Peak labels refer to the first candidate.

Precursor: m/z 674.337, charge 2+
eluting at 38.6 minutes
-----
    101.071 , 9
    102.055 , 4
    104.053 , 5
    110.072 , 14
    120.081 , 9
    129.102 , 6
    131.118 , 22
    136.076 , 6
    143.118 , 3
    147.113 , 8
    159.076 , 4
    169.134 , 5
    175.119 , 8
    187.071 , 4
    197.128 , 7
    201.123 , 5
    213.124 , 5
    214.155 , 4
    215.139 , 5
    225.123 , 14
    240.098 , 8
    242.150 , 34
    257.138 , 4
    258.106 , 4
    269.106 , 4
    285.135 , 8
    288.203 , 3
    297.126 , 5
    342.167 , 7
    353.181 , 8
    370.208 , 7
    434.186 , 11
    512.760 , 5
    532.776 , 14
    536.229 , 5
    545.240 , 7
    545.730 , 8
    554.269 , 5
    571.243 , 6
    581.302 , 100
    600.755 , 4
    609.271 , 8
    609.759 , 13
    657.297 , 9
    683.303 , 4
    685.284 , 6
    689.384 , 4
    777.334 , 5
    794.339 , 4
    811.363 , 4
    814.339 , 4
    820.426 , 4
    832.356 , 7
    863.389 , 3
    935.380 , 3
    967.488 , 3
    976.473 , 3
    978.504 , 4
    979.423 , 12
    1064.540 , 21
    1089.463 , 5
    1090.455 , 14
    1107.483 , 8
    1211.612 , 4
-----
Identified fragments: y1+ +K (147.113), y6+ (689.384), y7+ +M (820.426), y8+ +F (967.488), y9+ +P (1064.540), y9++ (532.776), y10++ +P (581.302), b2+ +GE (187.071), y1-H2O+ (129.102), a2+ (159.076), Imm-Q (101.071), Imm-E (102.055), Imm-M (104.053), Imm-F (120.081)
Candidate: GEPPFMAQETLK (prob. 0.99)
PTMs: none
Molecular formula: C60H94N14O19S
Monoisotopic mass: 1346.6540 Da
Matched intensity: 35%
Bonds covered: 6 of 11
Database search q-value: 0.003
Source protein: ApaG domain-containing protein (PSYICH_LOCUS12739, A0A9P0GDQ0)
Protein positions: 171-182
Protein's organism: Psylliodes chrysocephalus
Measured neutral mass: 1346.659 Da

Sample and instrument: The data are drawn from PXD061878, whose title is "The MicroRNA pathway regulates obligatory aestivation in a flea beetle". Taxon: Psylliodes chrysocephalus. Sample details: material: whole body, adult females (pool of 4). Protease used: trypsin. The peptide ions were fragmented by HCD; the mass spectrometer was Q Exactive.